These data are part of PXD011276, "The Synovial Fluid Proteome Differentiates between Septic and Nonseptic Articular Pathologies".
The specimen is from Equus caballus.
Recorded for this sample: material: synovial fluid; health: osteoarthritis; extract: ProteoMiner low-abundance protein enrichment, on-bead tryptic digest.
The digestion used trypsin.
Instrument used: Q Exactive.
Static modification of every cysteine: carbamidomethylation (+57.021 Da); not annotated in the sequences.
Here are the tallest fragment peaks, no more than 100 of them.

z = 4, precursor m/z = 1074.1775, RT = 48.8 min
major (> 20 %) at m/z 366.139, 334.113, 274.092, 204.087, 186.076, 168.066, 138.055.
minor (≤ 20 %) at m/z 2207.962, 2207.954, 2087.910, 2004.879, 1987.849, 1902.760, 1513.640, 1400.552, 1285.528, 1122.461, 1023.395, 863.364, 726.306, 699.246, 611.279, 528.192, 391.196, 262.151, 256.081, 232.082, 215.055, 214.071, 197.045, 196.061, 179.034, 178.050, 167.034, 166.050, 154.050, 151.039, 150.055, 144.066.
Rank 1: LNYTLDYVCHDGYESR with an N-glycan of about 2288 Da, composition not settled, taking the precursor as the M+1 isotope peak
ID confidence: high, 90%
Could also be: nothing close
Measured neutral mass: 4292.681 Da
Peaks accounted for: 138.055 HexNAc fragment; 144.066 HexNAc fragment; 168.066 HexNAc-2H2O; 186.076 HexNAc-H2O; 204.087 HexNAc; 262.151 y2; 274.092 NeuAc-H2O; 366.139 HexHexNAc; 391.196 b3; 528.192 Hex2HexNAc; 611.279 y5; 726.306 y6; 863.364 y7; 1023.395 y8; 1122.461 y9; 1285.528 y10; 1400.552 y11; 1513.640 y12; 2004.879 Y0; 2207.954 Y1